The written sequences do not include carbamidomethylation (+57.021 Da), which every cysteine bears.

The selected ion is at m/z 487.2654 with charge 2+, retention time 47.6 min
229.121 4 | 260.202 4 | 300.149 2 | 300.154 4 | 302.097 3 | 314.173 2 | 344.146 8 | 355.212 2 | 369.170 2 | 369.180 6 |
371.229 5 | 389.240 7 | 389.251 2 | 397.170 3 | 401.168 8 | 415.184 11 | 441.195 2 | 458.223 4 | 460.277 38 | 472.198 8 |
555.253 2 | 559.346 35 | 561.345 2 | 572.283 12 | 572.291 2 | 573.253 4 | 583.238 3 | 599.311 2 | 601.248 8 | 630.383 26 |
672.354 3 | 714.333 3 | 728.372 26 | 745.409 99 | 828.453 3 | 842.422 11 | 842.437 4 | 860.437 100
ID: LDDAVAELK
ID confidence: very high
Formula: C42H72N10O16; Monoisotopic mass: 972.5128 Da; Explained intensity: 78%; Backbone bonds with an ion: 7 of 8; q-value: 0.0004
Fragment matches:
860.437: y8
745.409: y7
460.277: y4
559.346: y5
630.383: y6
415.184: b4
842.422: y8-H2O
401.168: DDAV internal
344.146: b3
389.240: y3
371.229: y3-H2O
300.154: VAE internal
229.121: b2
714.333: b7
302.097: DDA internal
397.170: b4-H2O
314.173: AEL internal

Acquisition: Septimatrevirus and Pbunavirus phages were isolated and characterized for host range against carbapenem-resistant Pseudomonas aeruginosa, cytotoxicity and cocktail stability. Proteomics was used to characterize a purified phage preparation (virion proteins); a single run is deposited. Digested with trypsin. What were the spectra measured on? timsTOF HT.